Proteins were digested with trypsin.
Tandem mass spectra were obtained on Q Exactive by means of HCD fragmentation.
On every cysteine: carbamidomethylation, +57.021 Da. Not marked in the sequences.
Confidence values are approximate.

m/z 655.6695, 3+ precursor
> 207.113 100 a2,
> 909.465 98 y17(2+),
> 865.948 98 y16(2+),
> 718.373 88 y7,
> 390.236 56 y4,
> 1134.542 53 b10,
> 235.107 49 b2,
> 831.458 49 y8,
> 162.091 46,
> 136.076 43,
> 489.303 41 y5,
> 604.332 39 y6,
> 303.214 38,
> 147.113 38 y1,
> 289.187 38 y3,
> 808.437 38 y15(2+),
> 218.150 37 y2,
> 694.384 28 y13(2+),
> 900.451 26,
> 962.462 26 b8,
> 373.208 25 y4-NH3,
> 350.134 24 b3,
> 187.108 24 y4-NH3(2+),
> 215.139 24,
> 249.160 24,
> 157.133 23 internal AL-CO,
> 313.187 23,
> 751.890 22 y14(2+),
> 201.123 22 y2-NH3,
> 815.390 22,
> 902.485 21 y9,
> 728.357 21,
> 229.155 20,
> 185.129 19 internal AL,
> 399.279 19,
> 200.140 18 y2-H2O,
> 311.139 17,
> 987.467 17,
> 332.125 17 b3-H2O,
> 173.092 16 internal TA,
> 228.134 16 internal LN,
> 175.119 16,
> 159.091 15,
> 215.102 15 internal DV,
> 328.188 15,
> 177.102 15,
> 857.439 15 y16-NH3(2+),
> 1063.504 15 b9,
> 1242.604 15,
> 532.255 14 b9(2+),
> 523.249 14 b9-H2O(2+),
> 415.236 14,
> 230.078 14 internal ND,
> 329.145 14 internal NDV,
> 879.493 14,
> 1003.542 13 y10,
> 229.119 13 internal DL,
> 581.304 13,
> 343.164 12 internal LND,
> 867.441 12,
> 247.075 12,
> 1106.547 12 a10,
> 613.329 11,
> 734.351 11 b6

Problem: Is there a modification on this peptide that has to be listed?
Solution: No, there is none to report.

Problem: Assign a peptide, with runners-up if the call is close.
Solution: FSDLDRLDTALNDVTAAK - 99%

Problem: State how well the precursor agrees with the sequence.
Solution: The calculated m/z comes out at 655.6690, for an error of +0.8 ppm.